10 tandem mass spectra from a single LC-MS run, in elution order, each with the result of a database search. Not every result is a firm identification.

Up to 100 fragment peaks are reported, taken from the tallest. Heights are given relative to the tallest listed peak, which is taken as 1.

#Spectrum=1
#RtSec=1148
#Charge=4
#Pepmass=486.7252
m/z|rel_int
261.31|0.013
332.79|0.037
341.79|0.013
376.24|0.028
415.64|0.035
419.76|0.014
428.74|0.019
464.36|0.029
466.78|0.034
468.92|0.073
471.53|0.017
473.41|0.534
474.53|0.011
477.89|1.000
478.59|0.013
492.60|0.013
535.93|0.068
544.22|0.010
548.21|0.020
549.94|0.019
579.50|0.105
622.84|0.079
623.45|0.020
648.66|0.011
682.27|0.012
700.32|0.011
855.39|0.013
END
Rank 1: ETHGSTSSSSKPPLDGN(+0.98)NK - moderate; else ETHGSTSSSSKPPLDGNN(+0.98)K - very low
Same sequence; the site is what is uncertain.
Observed mass: 1942.872 Da
Matched peaks for the leading candidate: 376.24 -> y3 | 548.21 -> y5 | 535.93 -> y10++ | 579.50 -> y11++ | 622.84 -> y12++ | 415.64 -> y12+++ | 477.89 -> y14+++ | 700.32 -> b7

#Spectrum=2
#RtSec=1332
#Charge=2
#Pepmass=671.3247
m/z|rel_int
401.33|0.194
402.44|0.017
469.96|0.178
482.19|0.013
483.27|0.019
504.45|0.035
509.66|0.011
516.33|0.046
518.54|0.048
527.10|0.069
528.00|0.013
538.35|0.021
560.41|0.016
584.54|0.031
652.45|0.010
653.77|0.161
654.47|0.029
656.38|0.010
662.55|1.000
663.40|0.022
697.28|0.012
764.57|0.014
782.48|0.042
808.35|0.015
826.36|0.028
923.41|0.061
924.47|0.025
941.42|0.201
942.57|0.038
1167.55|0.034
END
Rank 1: SSNN(+0.98)RHEDLLR - moderate; else SSN(+0.98)NRHEDLLR - very low
Same sequence; the site is what is uncertain.
Observed mass: 1340.635 Da
Matched peaks for the leading candidate: 401.33 -> y3 | 516.33 -> y4 | 782.48 -> y6 | 469.96 -> y7++ | 697.28 -> b6 | 826.36 -> b7 | 941.42 -> b8 | 808.35 -> b7-H2O | 923.41 -> b8-H2O | 662.55 -> precursor-H2O++ | 402.44 -> y3 M+1 | 942.57 -> b8 M+1

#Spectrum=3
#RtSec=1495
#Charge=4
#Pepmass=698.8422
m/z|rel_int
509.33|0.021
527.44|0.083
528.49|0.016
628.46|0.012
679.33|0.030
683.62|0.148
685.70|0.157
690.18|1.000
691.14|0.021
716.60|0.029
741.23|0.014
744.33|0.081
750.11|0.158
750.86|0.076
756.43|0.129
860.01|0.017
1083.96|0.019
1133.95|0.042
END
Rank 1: KSQVQESVSNDTM(+15.99)VKPDSSTTPTPGR - very low
Observed mass: 2791.340 Da
Matched peaks: 527.44 -> y5 | 1133.95 -> b21++ | 756.43 -> b21+++ | 509.33 -> y5-H2O | 750.11 -> b21-H2O+++ | 528.49 -> y5 M+1

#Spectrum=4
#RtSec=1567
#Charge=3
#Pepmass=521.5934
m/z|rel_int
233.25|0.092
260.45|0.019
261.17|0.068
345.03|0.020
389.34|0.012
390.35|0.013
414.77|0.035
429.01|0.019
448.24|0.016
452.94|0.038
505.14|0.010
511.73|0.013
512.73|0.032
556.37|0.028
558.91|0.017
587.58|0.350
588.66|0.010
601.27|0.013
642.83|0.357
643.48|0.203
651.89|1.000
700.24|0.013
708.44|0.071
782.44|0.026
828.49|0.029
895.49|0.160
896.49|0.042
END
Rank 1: FLQ(+0.98)GPDTDKNEVAK - low; else FLQGPDTDKN(+0.98)EVAK - low
Same sequence; the site is what is uncertain.
Observed mass: 1561.758 Da
Matched peaks for the leading candidate: 345.03 -> y6++ | 452.94 -> y8++ | 587.58 -> y11++ | 651.89 -> y12++ | 708.44 -> y13++ | 261.17 -> b2 | 642.83 -> y12-H2O++ | 233.25 -> a2

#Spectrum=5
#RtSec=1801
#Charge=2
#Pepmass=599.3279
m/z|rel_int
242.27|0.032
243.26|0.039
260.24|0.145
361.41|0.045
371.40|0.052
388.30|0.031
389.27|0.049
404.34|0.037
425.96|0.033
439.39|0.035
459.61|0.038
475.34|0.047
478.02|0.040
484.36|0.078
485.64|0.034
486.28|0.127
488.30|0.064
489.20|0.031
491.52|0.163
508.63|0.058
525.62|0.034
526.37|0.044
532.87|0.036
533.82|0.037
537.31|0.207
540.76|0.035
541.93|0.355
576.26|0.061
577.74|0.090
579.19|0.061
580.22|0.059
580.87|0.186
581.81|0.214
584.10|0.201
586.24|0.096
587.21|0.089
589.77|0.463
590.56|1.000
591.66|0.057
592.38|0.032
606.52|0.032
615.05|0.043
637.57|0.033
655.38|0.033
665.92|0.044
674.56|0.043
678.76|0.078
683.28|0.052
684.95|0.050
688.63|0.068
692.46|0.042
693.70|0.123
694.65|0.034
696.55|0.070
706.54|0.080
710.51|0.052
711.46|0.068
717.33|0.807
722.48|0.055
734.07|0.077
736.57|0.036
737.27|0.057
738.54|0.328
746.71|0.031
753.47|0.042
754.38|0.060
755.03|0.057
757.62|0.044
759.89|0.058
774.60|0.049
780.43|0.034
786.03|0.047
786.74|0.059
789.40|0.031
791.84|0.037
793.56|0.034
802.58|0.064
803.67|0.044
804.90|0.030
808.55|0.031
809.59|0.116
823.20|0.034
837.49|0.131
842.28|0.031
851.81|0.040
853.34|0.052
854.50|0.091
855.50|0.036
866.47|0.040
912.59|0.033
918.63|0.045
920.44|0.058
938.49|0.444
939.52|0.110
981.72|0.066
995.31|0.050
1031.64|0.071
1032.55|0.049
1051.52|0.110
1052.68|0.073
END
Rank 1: DTGSVHLVELK - very high
Precursor mass error: +1.0 ppm; Observed mass: 1196.641 Da; Cleavage: one end was not made by the enzyme
Matched peaks: 260.24 -> y2 | 389.27 -> y3 | 488.30 -> y4 | 738.54 -> y6 | 837.49 -> y7 | 491.52 -> y9++ | 541.93 -> y10++ | 710.51 -> b7 | 809.59 -> b8 | 938.49 -> b9 | 1051.52 -> b10 | 692.46 -> b7-H2O | 920.44 -> b9-H2O | 590.56 -> precursor-H2O++ | 939.52 -> b9 M+1 | 1052.68 -> b10 M+1

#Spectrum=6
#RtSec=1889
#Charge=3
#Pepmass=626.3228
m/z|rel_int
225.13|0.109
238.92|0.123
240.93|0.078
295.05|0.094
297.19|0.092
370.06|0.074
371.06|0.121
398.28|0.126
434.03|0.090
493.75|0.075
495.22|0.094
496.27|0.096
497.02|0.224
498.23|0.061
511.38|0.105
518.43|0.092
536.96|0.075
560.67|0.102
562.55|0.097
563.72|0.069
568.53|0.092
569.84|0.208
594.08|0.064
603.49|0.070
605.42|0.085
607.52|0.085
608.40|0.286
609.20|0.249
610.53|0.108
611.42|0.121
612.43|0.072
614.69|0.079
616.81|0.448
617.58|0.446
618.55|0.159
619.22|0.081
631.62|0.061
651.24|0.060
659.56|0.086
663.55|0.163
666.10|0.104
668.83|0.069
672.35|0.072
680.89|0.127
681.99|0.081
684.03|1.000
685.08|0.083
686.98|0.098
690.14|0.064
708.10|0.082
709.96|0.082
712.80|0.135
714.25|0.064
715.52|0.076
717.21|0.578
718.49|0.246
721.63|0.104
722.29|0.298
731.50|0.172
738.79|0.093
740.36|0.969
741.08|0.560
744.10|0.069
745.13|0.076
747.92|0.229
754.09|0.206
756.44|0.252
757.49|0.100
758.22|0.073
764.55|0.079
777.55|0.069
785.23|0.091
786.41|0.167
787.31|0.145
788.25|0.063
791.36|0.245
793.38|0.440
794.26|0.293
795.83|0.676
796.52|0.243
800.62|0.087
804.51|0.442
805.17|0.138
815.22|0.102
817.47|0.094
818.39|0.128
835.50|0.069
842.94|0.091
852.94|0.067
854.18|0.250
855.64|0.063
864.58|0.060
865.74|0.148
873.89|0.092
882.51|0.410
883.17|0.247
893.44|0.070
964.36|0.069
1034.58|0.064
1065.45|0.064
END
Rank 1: IGVQLDGSDHVEPLQNR - very high
Precursor mass error: +1.4 ppm; Observed mass: 1875.947 Da; Cleavage: one end was not made by the enzyme
Matched peaks: 756.44 -> y6 | 855.64 -> y7 | 497.02 -> y8++ | 684.03 -> y12++ | 740.36 -> y13++ | 804.51 -> y14++ | 854.18 -> y15++ | 882.51 -> y16++ | 398.28 -> b4 | 511.38 -> b5 | 608.40 -> b6-H2O | 616.81 -> b12-H2O++ | 757.49 -> y6 M+1

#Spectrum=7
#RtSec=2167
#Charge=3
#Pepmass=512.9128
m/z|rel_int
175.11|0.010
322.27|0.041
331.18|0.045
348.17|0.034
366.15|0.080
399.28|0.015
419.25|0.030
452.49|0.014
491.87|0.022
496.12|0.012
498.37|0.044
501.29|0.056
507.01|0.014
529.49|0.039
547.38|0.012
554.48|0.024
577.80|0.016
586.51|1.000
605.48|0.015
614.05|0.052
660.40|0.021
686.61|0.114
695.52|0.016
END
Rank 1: FW(+31.99)NIFHLQPM(+15.99)R - low; else FW(+31.99)NLFHLQPM(+15.99)R - low; else FW(+31.99)NIFHLQP(+15.99)MR - very low
Observed mass: 1535.717 Da
Matched peaks for the leading candidate: 175.11 -> y1 | 322.27 -> y2 | 419.25 -> y3 | 660.40 -> y5 | 529.49 -> y8++ | 586.51 -> y9++ | 366.15 -> b2 | 686.61 -> y10-H2O++ | 348.17 -> b2-H2O

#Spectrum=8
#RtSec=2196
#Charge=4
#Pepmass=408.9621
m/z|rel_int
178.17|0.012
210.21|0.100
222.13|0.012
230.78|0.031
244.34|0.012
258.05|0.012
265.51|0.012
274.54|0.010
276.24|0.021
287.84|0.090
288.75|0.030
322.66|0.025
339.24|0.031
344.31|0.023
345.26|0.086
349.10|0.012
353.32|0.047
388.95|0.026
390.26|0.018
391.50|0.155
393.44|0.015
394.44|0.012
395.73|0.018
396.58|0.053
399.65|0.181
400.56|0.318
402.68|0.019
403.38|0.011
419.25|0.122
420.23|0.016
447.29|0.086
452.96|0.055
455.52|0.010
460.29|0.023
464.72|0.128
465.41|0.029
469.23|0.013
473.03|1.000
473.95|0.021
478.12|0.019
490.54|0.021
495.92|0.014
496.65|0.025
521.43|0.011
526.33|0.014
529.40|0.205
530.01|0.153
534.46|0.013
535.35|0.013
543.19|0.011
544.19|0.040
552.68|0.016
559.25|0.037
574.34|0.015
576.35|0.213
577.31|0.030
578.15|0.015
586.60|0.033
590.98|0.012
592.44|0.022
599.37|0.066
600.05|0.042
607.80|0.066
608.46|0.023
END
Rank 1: KFWNIFHLQPM(+15.99)R - low; else KFWNIFHLQP(+15.99)MR - very low; else KFWNLFHLQP(+15.99)MR - very low
Observed mass: 1631.819 Da
Matched peaks for the leading candidate: 419.25 -> y3 | 210.21 -> y3++ | 473.03 -> y7++ | 529.40 -> y8++ | 391.50 -> y9+++ | 276.24 -> b2 | 576.35 -> b4 | 345.26 -> b5++ | 607.80 -> b9++ | 559.25 -> b4-NH3 | 399.65 -> y6++ or b9-H2O+++ | 420.23 -> y3 M+1 | 577.31 -> b4 M+1

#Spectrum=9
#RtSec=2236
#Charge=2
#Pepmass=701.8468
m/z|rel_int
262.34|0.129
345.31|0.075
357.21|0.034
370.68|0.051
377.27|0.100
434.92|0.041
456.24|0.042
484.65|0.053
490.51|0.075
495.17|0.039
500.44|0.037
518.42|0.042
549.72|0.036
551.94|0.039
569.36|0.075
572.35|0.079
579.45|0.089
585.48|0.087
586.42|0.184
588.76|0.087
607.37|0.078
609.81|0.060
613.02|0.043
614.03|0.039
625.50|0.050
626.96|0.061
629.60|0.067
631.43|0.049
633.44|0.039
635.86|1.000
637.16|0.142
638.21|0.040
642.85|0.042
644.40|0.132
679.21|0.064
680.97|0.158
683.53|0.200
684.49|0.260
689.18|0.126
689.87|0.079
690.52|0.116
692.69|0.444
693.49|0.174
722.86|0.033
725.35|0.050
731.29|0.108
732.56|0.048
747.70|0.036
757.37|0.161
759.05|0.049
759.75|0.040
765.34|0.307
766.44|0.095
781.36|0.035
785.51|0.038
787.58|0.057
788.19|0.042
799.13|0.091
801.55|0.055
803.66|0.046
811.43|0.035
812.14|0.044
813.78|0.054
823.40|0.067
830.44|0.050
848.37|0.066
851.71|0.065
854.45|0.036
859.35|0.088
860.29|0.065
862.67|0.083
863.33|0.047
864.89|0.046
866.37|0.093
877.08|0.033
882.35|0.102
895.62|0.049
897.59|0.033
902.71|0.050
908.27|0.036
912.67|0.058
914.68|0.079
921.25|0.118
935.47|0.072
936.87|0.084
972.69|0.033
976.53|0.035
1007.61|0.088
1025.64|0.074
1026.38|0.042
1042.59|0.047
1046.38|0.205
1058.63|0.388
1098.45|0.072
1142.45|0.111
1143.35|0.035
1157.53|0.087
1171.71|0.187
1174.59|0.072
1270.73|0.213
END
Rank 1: DIKWEDDGVLVN - very high
Precursor mass error: +1.0 ppm; Observed mass: 1401.679 Da; Cleavage: one end was not made by the enzyme
Matched peaks: 345.31 -> y3 | 731.29 -> y7 | 1046.38 -> y9 | 1174.59 -> y10 | 357.21 -> b3 | 787.58 -> b6 | 1058.63 -> b9 | 1171.71 -> b10 | 586.42 -> b10++ | 1270.73 -> b11 | 635.86 -> b11++ | 644.40 -> a5 or y11++ | 692.69 -> precursor-H2O++

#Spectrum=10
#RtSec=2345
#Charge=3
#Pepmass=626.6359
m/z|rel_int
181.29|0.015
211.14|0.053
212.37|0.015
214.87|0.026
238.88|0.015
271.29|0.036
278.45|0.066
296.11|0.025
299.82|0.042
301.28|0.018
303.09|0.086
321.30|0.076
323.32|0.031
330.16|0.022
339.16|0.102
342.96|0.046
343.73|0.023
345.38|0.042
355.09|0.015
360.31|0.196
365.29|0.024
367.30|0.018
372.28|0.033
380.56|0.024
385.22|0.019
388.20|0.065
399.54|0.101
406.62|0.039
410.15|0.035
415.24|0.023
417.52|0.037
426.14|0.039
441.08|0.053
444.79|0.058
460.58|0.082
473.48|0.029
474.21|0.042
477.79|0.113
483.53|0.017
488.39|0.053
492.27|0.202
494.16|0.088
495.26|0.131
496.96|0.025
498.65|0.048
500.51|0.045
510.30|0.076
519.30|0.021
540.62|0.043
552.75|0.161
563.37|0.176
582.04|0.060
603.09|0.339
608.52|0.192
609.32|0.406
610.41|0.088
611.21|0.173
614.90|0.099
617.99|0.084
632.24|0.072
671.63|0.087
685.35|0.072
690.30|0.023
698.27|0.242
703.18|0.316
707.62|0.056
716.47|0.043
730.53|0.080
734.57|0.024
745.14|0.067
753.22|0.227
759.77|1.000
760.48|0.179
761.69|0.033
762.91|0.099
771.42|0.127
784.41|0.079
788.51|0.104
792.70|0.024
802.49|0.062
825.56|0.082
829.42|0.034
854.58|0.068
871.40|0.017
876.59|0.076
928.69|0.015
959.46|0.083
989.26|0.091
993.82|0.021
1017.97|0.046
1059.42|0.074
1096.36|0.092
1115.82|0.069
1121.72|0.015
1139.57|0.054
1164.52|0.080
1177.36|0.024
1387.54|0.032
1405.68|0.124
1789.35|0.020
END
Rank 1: M(+15.99)EPEELMLSTEVIGQR - moderate; else MEP(+15.99)EELMLSTEVIGQR - very low
Same sequence; the site is what is uncertain.
Observed mass: 1876.886 Da
Matched peaks for the leading candidate: 303.09 -> y2 | 360.31 -> y3 | 473.48 -> y4 | 802.49 -> y7 | 753.22 -> y13++ | 632.24 -> b5 | 876.59 -> b7 | 989.26 -> b8 | 495.26 -> b8++ | 1177.36 -> b10 | 1405.68 -> b12 | 703.18 -> b12++ | 759.77 -> b13++ | 788.51 -> b14++ | 784.41 -> y7-H2O | 614.90 -> y11-H2O++

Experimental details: Sampled organism(s): Arabidopsis thaliana. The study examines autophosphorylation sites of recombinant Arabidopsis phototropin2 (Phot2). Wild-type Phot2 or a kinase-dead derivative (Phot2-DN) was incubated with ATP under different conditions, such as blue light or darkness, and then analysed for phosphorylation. Recombinant protein incubated with ATP, separated by SDS-PAGE, in-gel tryptic digestion, LC-MS/MS on an LTQ Orbitrap. Sample conditions: material: recombinant phototropin2 protein; genotype: kinase-dead Phot2 (Phot2-DN). The digestion used trypsin. For these measurements the instrument was LTQ Orbitrap and fragmentation was done by CID. Fragment m/z values are accurate only to about 0.5.